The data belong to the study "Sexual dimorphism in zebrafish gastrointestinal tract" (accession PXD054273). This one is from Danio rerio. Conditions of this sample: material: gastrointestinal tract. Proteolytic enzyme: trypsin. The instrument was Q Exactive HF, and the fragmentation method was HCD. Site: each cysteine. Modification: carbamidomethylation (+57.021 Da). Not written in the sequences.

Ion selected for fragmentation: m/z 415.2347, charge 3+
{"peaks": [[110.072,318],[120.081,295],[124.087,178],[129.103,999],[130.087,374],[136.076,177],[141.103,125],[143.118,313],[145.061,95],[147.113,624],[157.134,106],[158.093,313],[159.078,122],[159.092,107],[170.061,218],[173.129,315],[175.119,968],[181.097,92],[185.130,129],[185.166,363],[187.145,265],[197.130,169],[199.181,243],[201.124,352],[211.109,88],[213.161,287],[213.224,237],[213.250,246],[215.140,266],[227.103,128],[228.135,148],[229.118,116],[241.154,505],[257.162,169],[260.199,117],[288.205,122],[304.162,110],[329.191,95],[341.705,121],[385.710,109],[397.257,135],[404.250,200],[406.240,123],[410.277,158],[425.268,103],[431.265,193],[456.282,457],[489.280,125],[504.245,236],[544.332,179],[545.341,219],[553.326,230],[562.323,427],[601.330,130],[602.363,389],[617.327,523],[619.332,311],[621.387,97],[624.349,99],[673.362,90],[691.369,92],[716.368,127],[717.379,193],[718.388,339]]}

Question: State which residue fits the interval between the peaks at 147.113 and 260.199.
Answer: It works out to 113.086, which fits leucine or isoleucine (L/I) (residue mass 113.084).

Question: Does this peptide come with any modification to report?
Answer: Modifications to report: none.

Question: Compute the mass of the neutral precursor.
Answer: First m/z − 1.00728, then × 3: 1242.682 Da.

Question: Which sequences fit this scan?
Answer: KVLDPEGTGSIK
Assignment confidence: almost certain

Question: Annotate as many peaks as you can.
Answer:
y1-H2O: 129.103
y1-NH3: 130.087
y1: 147.113
y2: 260.199
y8-H2O++: 385.710
y4: 404.250
b4: 456.282
b5: 553.326
y6: 562.323
y7-H2O: 673.362
y7: 691.369

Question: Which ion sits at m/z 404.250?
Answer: You are looking at y4 at m/z 404.250, which corresponds to the last 4 residues (GSIK), charge 1+.

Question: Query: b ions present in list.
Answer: b4 and b5.

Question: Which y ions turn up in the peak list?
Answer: y1, y2, y4, y6 and y7.